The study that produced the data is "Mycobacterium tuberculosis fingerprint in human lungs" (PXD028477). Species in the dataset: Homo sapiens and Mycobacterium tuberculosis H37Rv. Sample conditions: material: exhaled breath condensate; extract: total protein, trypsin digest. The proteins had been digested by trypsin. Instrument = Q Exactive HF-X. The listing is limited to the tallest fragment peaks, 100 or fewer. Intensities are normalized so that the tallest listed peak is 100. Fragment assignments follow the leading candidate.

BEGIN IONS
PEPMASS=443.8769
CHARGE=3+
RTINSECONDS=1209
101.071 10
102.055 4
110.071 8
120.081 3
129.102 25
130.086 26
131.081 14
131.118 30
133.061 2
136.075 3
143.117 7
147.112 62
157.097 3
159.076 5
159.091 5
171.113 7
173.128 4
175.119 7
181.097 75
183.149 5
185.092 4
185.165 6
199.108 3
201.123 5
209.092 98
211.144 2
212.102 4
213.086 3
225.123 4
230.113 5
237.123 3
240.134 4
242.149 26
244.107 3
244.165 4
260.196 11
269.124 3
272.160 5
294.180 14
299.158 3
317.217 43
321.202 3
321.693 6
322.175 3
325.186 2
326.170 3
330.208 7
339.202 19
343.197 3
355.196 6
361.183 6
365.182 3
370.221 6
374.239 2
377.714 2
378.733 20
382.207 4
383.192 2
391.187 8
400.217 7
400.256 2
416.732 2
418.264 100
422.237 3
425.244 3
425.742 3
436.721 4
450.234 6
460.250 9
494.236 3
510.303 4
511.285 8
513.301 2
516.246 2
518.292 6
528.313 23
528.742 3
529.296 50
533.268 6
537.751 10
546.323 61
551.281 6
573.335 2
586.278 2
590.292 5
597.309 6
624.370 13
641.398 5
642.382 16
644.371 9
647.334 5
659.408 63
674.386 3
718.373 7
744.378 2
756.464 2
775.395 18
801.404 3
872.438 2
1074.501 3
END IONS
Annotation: 175.12 -> y1 +R | 361.18 -> y3 +GE | 181.10 -> y3^2+ | 460.25 -> y4 +V | 597.31 -> y5 +H | 299.16 -> y5^2+ | 744.38 -> y6 +F | 801.40 -> y7 +G | 872.44 -> y8 +A | 436.72 -> y8^2+ | 494.24 -> y9^2+ +D | 1074.50 -> y10 +S | 537.75 -> y10^2+ | 586.28 -> y11^2+ +P | 391.19 -> y11^3+ | 159.08 -> b2 +SA | 528.74 -> y10-H2O^2+ | 131.08 -> a2 | 102.06 -> imm E | 110.07 -> imm H | 120.08 -> imm F
Match: SAPSDAGFHVGER (high, 90%)
Mods: none
Chemical formula: C56H84N18O20
Monoisotopic mass: 1328.6109 Da
Precursor mass error: -1.5 ppm
Cleavages seen: 10 of 12
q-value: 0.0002
Protein match: Possible quinone oxidoreductase (NADPH:quinone oxidoreductase) (Zeta-crystallin) (Rv0149, P96826)
Species: Mycobacterium tuberculosis
Neutral mass: 1328.609 Da